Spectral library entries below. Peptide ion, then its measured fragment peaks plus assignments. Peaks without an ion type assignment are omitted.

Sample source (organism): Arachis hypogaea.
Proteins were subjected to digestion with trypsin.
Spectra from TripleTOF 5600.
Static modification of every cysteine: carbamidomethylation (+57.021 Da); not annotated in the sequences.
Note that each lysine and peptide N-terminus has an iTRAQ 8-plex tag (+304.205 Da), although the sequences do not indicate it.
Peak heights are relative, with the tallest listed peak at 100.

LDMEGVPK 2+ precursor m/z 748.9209
390.294 / 46 (a1)
418.296 / 99 (b1)
451.318 / 74 (y1)
533.337 / 61 (b2)
548.363 / 100 (y2)
704.471 / 33 (y4)
850.441 / 71 (b5)
949.512 / 99 (b6)
964.526 / 38 (y6)
1079.588 / 40 (y7)
Chance of being right: 0.98

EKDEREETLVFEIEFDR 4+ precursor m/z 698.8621
175.119 / 100 (y1)
273.121 / 33 (y2-NH3)
305.209 / 50 (tag ion)
434.254 / 41 (b1)
437.213 / 63 (y3)
566.251 / 64 (y4)
679.351 / 53 (y5)
804.420 / 32 (b8-H2O(2+))
808.379 / 96 (y6)
955.457 / 94 (y7)
1524.798 / 39 (b7)
1710.949 / 31 (a9)
1738.932 / 51 (b9)
1811.851 / 32 (y14)
1838.016 / 41 (b10)
2792.456 / 57 (parent)
Chance of being right: 0.99